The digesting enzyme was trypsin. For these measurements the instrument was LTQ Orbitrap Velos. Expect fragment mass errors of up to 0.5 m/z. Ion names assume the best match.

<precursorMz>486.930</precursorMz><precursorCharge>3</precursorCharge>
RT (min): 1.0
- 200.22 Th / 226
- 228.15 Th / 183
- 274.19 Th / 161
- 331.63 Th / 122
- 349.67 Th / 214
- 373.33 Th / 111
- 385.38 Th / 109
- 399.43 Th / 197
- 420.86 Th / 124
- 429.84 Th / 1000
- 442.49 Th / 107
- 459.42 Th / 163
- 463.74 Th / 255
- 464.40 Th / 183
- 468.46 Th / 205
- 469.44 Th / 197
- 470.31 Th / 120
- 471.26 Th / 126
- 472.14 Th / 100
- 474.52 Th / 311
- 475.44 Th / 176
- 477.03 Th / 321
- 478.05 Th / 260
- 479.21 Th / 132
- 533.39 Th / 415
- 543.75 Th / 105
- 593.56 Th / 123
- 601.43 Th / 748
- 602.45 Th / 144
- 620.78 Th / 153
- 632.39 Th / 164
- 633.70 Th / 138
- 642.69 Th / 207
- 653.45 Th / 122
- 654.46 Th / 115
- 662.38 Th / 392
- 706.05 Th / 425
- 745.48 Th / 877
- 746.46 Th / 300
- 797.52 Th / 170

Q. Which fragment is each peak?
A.
mz,ion
274.19,y2
349.67,b6^2
373.33,y3
399.43,b7^2
429.84,y7^2
463.74,b8^2
533.39,y4
543.75,b9^2
593.56,b10^2
601.43,b5
602.45,b5 M+1
662.38,y5
797.52,b7

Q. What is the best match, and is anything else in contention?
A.
- KLEMVPVEC(+57.02)VVR, 99%

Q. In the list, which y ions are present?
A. y2, y3, y4, y5 and y7.

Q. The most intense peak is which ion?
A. The signal at m/z 429.84 corresponds to y7^2, namely the last 7 residues (PVECVVR), charge 2+.

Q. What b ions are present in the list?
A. b5, b6, b7, b8, b9 and b10.

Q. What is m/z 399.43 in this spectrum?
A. m/z 399.43 is due to b7^2, that is, the first 7 residues (KLEMVPV), charge 2+.